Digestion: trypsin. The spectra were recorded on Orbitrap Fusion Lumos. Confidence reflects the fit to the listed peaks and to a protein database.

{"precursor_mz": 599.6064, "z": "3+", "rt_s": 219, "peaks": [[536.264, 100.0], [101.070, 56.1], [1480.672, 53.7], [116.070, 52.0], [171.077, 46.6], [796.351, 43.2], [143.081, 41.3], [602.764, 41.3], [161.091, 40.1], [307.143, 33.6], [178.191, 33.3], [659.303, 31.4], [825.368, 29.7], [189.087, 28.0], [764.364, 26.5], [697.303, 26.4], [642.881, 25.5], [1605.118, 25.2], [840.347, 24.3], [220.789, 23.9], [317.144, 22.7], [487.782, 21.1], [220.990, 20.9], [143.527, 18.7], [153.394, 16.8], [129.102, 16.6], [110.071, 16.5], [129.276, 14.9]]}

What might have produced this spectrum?
1) STQYLNQHQTAAM[+15.9949]C[+57.0215]K, near certain, 99%

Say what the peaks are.
101.070  imm. Q
1480.672  y12
171.077  b2-H2O
796.351  y13-NH3++
143.081  int AA
602.764  y10++
161.091  a2
307.143  y2
659.303  y11++
825.368  y7
189.087  b2
697.303  y6
317.144  b3
129.102  y1-H2O
110.071  imm. H

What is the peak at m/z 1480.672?
The peak at m/z 1480.672 is y12: the last 12 residues (YLNQHQTAAMCK), charge 1+.

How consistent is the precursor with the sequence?
The mass error is -0.4 ppm, as the calculated m/z is 599.6067.

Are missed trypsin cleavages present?
It has none.

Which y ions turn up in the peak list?
y2, y6, y7, y10, y11 and y12.